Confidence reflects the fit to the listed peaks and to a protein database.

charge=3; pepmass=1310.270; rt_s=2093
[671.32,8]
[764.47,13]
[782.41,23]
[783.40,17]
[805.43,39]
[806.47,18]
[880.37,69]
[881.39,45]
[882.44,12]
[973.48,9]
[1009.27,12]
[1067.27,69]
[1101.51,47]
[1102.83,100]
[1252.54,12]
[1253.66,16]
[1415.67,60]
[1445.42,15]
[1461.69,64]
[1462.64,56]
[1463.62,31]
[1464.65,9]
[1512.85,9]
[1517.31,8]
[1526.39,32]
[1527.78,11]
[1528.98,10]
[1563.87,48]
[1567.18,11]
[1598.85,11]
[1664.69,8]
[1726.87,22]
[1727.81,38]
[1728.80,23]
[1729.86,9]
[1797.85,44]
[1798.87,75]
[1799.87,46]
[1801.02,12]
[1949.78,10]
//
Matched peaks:
mz,ion
880.37,y8
1461.69,y13
805.43,b5
973.48,b7
1101.51,b8
1726.87,b14
1797.85,b15
782.41,y8-H3PO4
1252.54,y25-H3PO4 2+
1009.27,y9 or y19-H2O 2+
806.47,b5 isotope
881.39,y8 isotope
1462.64,y13 isotope
Proposed peptide: [+304.2071]-DGQAEPAQPEQAAEAPAESSAQPNQLEPGASS[+79.9663]PER
Conf.: 70%
Alternatives: [+304.2071]-DGQAEPAQPEQAAEAPAESSAQPNQLEPGAS[+79.9663]SPER [20%]
The peaks do not settle the modification site.
Precursor neutral mass: 3927.788 Da

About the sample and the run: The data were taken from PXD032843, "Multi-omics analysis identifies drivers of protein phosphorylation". Source organism: Mus musculus. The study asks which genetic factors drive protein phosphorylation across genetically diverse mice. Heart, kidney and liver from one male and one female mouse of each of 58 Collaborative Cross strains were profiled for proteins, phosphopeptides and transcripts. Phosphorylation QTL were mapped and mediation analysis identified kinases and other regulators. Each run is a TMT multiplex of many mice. Cleaved with trypsin. Fragmentation type: CID. Expect fragment mass errors of up to 0.5 m/z.